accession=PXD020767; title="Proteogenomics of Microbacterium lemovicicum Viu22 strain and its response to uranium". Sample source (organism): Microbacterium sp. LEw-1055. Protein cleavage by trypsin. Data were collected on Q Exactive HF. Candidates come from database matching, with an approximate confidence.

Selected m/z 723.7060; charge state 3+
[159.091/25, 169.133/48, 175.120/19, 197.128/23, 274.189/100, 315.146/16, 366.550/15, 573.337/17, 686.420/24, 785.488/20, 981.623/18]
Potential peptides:
#1 AGLDDEIWQC[Carbamidomethyl]PVVLLADVR (prob. 90%)
Chemical formula: C96H153N25O30S
Precursor mass error: +1.2 ppm
Intensity explained: 95%
Bond coverage: 6 of 18
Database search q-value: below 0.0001
Protein match: GMP synthase [glutamine-hydrolyzing] (guaA, A0A2T7WHU6)
Order not shown by the fragments: A1-C10, P11-V12, L15-D17
Ions assigned: 274.189 is y2 | 169.133 is PV-CO internal | 159.091 is imm. W | 686.420 is y6 | 197.128 is PV internal | 785.488 is y7 | 175.120 is y1 | 981.623 is y9 | 573.337 is y5 | 315.146 is WQ internal